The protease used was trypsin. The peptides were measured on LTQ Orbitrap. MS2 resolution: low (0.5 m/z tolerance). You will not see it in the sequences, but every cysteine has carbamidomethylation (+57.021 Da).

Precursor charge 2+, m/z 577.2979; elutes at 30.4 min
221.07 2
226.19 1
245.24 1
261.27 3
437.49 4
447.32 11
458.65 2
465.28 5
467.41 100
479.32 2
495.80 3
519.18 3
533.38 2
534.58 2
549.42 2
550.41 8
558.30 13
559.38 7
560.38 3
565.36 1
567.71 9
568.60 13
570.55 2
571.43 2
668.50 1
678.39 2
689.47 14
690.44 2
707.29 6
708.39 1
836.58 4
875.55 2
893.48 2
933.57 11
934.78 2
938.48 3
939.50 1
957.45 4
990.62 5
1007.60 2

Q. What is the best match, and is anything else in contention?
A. YGPFIESVNK, 99%

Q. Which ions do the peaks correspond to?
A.
ion	m/z
b2	221.07
y2	261.27
y4 or b4-H2O	447.32
b4	465.28
y8^2	467.41
y9^2	495.80
a5	550.41
y5-H2O	558.30
precursor-H2O^2	568.60
y6	689.47
y6 13C	690.44
b6	707.29
b6 13C	708.39
y7	836.58
b8-H2O	875.55
b8	893.48
y8	933.57
b9	1007.60